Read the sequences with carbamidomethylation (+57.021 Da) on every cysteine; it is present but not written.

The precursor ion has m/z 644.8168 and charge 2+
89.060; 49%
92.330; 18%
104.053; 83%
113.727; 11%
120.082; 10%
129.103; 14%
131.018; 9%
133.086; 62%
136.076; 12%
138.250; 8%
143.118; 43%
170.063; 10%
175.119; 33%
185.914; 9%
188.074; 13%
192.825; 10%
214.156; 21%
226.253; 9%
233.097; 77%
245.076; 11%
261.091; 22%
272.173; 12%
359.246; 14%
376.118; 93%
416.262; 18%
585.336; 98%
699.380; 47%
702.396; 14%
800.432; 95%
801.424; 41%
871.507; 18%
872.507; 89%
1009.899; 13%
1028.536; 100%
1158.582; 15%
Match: MEDLTNPEAIR
Estimated probability: 99%
Next best: none
Modified residues: none
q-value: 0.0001
From protein: MKIAA0187 protein (Bms1, Q6ZQH0)
Protein positions: 264-274
Neutral mass: 1287.619 Da
Residues the ladder does not order: M1-E2, P7-I10
Peak annotations:
104.053,imm M
175.119,y1
233.097,a2
245.076,internal ED
261.091,b2
376.118,b3
585.336,y5
699.380,y6
800.432,y7
1028.536,y9

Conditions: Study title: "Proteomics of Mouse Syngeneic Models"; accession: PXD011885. The sample was taken from Mus musculus. Conditions of this sample: strain: F9; tumor type: teratocarcinoma; extract: membrane-enriched fraction. Protease for the digest: trypsin. Instrument: Q Exactive; fragmentation: HCD.